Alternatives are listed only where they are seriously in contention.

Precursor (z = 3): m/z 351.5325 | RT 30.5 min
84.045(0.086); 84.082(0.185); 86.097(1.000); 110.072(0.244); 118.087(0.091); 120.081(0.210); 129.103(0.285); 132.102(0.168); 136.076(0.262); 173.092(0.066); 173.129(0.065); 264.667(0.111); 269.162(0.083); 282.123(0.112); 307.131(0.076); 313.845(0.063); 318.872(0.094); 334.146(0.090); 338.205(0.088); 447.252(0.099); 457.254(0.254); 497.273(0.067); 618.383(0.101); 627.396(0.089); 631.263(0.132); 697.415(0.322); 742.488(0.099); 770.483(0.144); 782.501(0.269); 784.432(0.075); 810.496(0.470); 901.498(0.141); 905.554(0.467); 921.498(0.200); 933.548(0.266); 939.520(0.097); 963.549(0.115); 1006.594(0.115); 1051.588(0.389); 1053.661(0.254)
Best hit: GRKDVVEHL
Match probability: 98%
Mods: none
Chemical formula: C45H77N15O14
Calculated monoisotopic mass: 1051.5774 Da
Mass error: -1.7 ppm
Matched intensity: 31%
Bond coverage: 4 of 8
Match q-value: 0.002
From protein: Poly [ADP-ribose] polymerase tankyrase-1 (TNKS, O95271)
Taxon: Homo sapiens
Measured neutral mass: 1051.576 Da
Assigned peaks:
84.045(0.086) [Imm-E-H2O]; 84.082(0.185) [Imm-K-NH3]; 86.097(1.000) [Imm-L/I]; 110.072(0.244) [Imm-H]; 118.087(0.091) [unassigned]; 120.081(0.210) [unassigned]; 129.103(0.285) [unassigned]; 132.102(0.168) [y1]; 136.076(0.262) [unassigned]; 173.092(0.066) [unassigned]; 173.129(0.065) [unassigned]; 264.667(0.111) [unassigned]; 269.162(0.083) [y2]; 282.123(0.112) [unassigned]; 307.131(0.076) [unassigned]; 313.845(0.063) [unassigned]; 318.872(0.094) [unassigned]; 334.146(0.090) [unassigned]; 338.205(0.088) [unassigned]; 447.252(0.099) [unassigned]; 457.254(0.254) [b4]; 497.273(0.067) [y4]; 618.383(0.101) [unassigned]; 627.396(0.089) [unassigned]; 631.263(0.132) [unassigned]; 697.415(0.322) [unassigned]; 742.488(0.099) [unassigned]; 770.483(0.144) [unassigned]; 782.501(0.269) [unassigned]; 784.432(0.075) [b7]; 810.496(0.470) [unassigned]; 901.498(0.141) [unassigned]; 905.554(0.467) [unassigned]; 921.498(0.200) [b8]; 933.548(0.266) [unassigned]; 939.520(0.097) [unassigned]; 963.549(0.115) [unassigned]; 1006.594(0.115) [unassigned]; 1051.588(0.389) [unassigned]; 1053.661(0.254) [unassigned]

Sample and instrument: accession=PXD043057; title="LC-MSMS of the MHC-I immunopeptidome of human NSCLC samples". The material is from Homo sapiens. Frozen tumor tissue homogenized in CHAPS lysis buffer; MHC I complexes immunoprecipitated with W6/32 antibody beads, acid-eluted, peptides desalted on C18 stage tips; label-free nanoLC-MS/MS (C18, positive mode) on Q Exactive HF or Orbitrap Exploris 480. Sample conditions: material: lung tumor tissue; clinical group: non-small cell lung carcinoma; extract: MHC class I immunoprecipitation (W6/32), eluted peptides. Enzyme: none (no digestion step).